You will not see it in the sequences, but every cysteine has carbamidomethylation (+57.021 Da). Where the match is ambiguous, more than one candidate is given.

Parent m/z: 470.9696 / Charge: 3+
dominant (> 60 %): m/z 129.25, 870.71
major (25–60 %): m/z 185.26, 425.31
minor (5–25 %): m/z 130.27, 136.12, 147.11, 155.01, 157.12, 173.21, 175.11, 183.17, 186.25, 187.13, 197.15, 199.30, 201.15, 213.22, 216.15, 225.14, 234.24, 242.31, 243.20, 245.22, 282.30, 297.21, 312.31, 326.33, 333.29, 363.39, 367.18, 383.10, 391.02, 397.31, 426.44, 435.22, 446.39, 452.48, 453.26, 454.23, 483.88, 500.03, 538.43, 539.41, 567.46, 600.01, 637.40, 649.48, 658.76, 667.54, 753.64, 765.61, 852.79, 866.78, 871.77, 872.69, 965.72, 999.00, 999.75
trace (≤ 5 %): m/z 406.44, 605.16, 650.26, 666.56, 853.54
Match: IVSLKPDLVIVSK [0.99]
Modified residues: none
Matched intensity: 49%
Protein match: Iron ABC transporter, periplasmic substrate-binding protein, putative (DR_2588, Q9RRA6)
Observed mass: 1409.887 Da
Residues whose order the peaks leave open: S3-L4, P6-D7, L8-V9
Identified fragments: y(1)-H2O (129.25); y(8) (870.71); a(2) (185.26); y(11)^2+ (600.01); b(2) (213.22); y(3) (333.29); y(2) (234.24); y(8) isotope (871.77); y(4) (446.39); y(2)-H2O (216.15); y(12)^2+ (649.48); b(9) (965.72); b(7) (753.64); b(3)-H2O (282.30); y(1) (147.11); y(9)^2+ (500.03)

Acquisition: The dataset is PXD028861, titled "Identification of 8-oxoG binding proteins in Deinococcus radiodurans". The analysed material came from Deinococcus radiodurans R1 = ATCC 13939 = DSM 20539. Recorded for this sample: strain: R1 (ATCC 13939); material: whole-cell lysate; genotype: wild type; treatment: 8-oxoG-modified RNA bait; medium: TGY; time: harvested at OD600 0.8; extract: RNA affinity pull-down eluate. Proteolysis: trypsin. MS2 fragmentation method: HCD. Low-resolution MS/MS; allow 0.5 m/z on fragment masses.